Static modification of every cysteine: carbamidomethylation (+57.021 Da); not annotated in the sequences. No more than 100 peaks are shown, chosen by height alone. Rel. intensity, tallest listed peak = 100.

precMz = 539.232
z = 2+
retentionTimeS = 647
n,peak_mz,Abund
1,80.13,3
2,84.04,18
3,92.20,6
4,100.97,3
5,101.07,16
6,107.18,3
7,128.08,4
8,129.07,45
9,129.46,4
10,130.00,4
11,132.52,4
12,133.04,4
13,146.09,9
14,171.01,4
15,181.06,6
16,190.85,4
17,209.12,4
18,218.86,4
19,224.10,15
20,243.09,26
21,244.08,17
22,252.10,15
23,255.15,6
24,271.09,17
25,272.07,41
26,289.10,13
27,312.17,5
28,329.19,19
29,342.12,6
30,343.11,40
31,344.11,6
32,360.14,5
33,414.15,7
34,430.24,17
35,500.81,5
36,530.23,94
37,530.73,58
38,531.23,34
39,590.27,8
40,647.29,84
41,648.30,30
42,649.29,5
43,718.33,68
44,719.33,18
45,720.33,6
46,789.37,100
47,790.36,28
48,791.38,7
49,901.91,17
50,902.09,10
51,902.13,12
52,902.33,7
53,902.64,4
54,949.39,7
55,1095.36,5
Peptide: QCAAGCTGPR, almost certain
PTMs: only the fixed ones
Intensity explained: 76%
Cleavages seen: 7 of 9
Species: Homo sapiens
Observed mass: 1076.449 Da
Peak annotations: 84.04 -> imm(Q-NH3), 101.07 -> a1, 129.07 -> internal-AG, 133.04 -> imm(C(cam)), 255.15 -> y2-NH3, 271.09 -> b2-H2O, 272.07 -> b2-NH3, 289.10 -> b2, 312.17 -> y3-NH3, 329.19 -> y3, 342.12 -> b3-H2O, 343.11 -> b3-NH3, 344.11 -> b3-NH3 isotope, 360.14 -> b3, 414.15 -> b4-NH3, 430.24 -> y4, 530.23 -> parent-H2O++, 530.73 -> parent-H2O++ isotope, 590.27 -> y5, 647.29 -> y6, 648.30 -> y6 isotope, 718.33 -> y7, 719.33 -> y7 isotope, 789.37 -> y8, 790.36 -> y8 isotope, 949.39 -> y9

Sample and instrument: Sample from Homo sapiens. Affinity purification–mass spectrometry of EGFR was used to profile the phosphorylation, ubiquitination and interactome of wild-type and endocytosis-defective EGFR variants. Cells expressing each variant were left untreated or stimulated with EGF (at 37 °C or 4 °C) or the stress agent anisomycin, in triplicate, with parental cells as an immunoprecipitation background control. Experimental condition: material: cells; genotype: EGFR Y998A; treatment: EGF; extract: EGFR immunoprecipitate; method: AP-MS, Q Exactive. Precursors were fragmented using HCD.